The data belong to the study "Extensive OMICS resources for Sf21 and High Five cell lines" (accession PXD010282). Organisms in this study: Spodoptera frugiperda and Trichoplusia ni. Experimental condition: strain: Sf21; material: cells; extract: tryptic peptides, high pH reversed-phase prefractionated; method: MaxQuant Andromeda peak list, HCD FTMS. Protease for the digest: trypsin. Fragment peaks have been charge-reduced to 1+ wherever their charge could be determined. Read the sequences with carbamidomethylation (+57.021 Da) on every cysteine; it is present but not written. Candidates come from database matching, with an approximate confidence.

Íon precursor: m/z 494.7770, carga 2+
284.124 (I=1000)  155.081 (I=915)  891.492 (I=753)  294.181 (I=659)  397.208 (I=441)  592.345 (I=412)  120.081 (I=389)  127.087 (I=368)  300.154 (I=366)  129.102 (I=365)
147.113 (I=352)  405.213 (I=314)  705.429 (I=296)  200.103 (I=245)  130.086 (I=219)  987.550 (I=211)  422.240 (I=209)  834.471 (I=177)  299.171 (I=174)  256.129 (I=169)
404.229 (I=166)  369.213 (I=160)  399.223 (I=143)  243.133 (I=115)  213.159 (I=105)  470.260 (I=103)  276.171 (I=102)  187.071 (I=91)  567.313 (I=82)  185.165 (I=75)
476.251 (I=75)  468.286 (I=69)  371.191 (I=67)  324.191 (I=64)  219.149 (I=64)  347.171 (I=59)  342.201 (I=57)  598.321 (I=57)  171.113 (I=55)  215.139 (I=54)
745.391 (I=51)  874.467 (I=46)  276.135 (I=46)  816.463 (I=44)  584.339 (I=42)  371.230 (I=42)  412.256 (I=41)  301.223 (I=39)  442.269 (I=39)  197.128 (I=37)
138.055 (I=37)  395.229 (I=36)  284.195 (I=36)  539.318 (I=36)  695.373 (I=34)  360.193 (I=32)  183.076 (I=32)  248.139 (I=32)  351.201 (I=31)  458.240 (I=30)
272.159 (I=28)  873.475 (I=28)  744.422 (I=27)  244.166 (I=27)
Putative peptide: PGELVAQFK (99%)
Modifications: none
Molecular formula: C46H73N11O13
Calculated mass: 987.5389 Da
Mass error: +0.5 ppm
Bonds covered: 7 of 8
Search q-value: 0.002
Assignments: Imm-F = 120.081, a2 = 127.087, y1-H2O = 129.102, y1-NH3 = 130.086, y1 = 147.113, b2 = 155.081, VA internal = 171.113, LV-CO internal = 185.165, GE internal = 187.071, AQ internal = 200.103, LV internal = 213.159, EL-CO internal = 215.139, EL internal = 243.133, QF-CO internal = 248.139, a3 = 256.129, QF internal = 276.135, y2-H2O = 276.171, b3 = 284.124, LVA internal = 284.195, y2 = 294.181, VAQ internal = 299.171, GEL internal = 300.154, ELV-H2O internal = 324.191, ELV internal = 342.201, AQF internal = 347.171, a4 = 369.213, b4 = 397.208, GELV internal = 399.223, y3-H2O = 404.229, y3-NH3 = 405.213, LVAQ internal = 412.256, y3 = 422.240, y4-NH3 = 476.251, a6 = 539.318, b6 = 567.313, y5 = 592.345, b7 = 695.373, y6 = 705.429, y7-H2O = 816.463, y7 = 834.471, y8-H2O = 873.475, y8-NH3 = 874.467, y8 = 891.492